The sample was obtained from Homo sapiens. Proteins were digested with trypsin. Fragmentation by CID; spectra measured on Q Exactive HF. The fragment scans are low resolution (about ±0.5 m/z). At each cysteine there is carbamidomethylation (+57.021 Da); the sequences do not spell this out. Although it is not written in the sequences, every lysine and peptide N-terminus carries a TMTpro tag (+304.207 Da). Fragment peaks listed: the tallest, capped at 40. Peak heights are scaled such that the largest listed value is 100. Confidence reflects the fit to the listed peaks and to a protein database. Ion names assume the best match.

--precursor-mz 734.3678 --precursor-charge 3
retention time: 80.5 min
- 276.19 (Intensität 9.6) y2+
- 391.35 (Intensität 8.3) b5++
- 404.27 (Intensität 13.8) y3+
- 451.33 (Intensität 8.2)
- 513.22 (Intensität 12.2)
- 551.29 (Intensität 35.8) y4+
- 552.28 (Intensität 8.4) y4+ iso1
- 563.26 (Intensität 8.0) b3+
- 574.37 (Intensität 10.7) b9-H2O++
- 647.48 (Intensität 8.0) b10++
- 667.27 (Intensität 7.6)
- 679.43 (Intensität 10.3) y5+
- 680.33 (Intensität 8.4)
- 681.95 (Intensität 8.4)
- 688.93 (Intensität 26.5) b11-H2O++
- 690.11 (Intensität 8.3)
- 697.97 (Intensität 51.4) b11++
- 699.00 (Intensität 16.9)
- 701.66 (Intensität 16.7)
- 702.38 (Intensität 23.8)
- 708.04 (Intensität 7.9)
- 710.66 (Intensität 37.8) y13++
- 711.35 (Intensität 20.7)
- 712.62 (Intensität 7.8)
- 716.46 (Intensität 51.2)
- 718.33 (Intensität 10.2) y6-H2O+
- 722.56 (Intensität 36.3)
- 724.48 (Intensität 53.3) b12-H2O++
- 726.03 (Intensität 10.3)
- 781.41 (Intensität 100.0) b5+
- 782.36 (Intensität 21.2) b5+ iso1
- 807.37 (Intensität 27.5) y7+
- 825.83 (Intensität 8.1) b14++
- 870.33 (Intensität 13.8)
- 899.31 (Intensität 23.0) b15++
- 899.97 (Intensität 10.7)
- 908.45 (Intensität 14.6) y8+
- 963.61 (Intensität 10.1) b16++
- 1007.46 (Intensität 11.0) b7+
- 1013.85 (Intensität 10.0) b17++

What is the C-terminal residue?
Arginine (R).

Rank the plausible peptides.
* GSNFAPETGQTAGQFQTR	secure

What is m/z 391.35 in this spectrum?
The ion b5++ accounts for m/z 391.35: the first 5 residues (GSNFA), charge 2+.

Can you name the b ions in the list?
b3, b5, b7, b10, b11, b14, b15, b16 and b17.